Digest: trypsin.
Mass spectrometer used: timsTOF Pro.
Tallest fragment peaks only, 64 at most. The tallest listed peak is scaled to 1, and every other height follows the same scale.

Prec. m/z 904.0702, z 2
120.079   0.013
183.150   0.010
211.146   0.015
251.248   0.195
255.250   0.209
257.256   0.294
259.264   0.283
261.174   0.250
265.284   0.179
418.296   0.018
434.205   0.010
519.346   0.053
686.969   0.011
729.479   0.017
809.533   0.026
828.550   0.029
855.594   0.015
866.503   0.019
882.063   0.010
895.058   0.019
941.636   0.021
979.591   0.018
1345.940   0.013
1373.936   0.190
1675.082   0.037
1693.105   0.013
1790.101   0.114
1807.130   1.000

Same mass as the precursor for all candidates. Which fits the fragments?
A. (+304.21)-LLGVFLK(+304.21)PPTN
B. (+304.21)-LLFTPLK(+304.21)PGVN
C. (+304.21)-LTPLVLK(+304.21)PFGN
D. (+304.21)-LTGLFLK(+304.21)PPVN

Answer: C, (+304.21)-LTPLVLK(+304.21)PFGN. Matches among the b and y ions: 2 for A, 2 for B, 11 for C and 3 for D.

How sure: 99%
What each peak is: 434.205 -> y_4+, 866.503 -> y_5+, 979.591 -> y_6+, 418.296 -> b_1+, 519.346 -> b_2+, 729.479 -> b_4+, 828.550 -> b_5+, 941.636 -> b_6+, 1373.936 -> b_7+, 809.533 -> b_9++, 1675.082 -> b_10+, 1345.940 -> a_7+, 895.058 -> p-H2O++, 1807.130 -> p+, 120.079 -> immonium F